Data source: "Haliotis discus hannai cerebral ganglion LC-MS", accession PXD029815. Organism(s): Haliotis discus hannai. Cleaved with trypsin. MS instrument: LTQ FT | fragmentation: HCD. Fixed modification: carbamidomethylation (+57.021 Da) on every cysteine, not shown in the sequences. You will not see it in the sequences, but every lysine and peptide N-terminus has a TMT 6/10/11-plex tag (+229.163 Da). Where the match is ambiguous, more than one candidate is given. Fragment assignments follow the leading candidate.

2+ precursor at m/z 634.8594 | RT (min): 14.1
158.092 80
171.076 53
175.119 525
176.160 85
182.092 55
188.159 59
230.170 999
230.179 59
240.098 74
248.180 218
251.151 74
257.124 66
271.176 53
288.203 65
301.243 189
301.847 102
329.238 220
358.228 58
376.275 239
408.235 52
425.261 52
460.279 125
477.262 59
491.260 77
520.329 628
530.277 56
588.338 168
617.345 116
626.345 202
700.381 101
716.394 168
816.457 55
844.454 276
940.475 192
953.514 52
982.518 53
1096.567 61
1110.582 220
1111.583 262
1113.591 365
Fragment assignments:
175.119 y1 +R
288.203 y2 +L
425.261 y3 +H
940.475 y7
329.238 b1 +V
460.279 b2 +M
588.338 b3 +Q
716.394 b4 +Q
844.454 b5 +Q
491.260 b6^2 +H
158.092 y1-NH3
271.176 y2-NH3
408.235 y3-NH3
301.243 a1
816.457 a5
626.345 p-NH3^2
230.170 tag ion
Best hit: VMQQQHLR
Reliability: confident, 99%
Mods: only the fixed ones
Precursor mass error: +1.6 ppm
Matched intensity: 53%
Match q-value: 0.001
Measured neutral mass: 1267.704 Da
Residues whose order the peaks leave open: none